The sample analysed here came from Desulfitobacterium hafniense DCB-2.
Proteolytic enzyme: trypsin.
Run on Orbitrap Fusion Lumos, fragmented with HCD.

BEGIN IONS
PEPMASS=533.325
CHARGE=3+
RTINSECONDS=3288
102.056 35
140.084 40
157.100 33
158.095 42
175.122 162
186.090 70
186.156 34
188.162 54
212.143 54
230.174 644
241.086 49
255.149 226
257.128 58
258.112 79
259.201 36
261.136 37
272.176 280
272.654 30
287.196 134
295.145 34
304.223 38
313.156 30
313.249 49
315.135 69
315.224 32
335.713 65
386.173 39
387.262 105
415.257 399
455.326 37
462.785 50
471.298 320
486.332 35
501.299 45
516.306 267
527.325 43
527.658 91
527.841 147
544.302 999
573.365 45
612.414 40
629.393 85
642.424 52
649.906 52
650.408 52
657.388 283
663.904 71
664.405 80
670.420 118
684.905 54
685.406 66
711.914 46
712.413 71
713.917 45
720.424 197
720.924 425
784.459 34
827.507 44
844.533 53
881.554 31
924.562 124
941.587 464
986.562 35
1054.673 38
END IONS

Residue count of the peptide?
It has 10 residues.

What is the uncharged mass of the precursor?
Multiplying (m/z − 1.00728) by 3 gives a neutral mass of 1596.953 Da.

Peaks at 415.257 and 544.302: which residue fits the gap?
A gap of 129.045 fits glutamate (E), residue mass 129.043.

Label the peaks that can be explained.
{"y1": 175.122, "y2": 272.176, "y3++": 315.224, "y5": 844.533, "y6": 941.587, "y6++": 471.298, "y7": 1054.673, "y7++": 527.841, "b1": 287.196, "b2": 415.257, "b3": 544.302, "b4": 657.388, "b8++": 663.904, "y1-NH3": 158.095, "y2-NH3": 255.149, "y3-NH3": 612.414, "y5-NH3": 827.507, "y6-NH3": 924.562, "y6-NH3++": 462.785, "a1": 259.201, "a2": 387.262, "a3": 516.306, "a4": 629.393, "precursor-H2O+++": 527.325, "precursor-NH3+++": 527.658, "QE internal": 258.112, "PSQ-H2O internal": 295.145, "PSQ internal": 313.156, "K[TMT6plex]P internal": 455.326, "QK[TMT6plex] internal": 486.332, "SQK[TMT6plex] internal": 573.365, "PSQK[TMT6plex] internal": 670.420, "imm(E)": 102.056, "cleaved tag": 230.174, "b8++ isotope": 664.405}

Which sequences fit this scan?
[TMT6plex]-GQEIPSQK[TMT6plex]PR
Confidence in the match: 99%

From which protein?
Flagellar Assembly Protein A N-terminal region domain-containing protein (Dhaf_4099, B8FTL6), residues 236 to 245.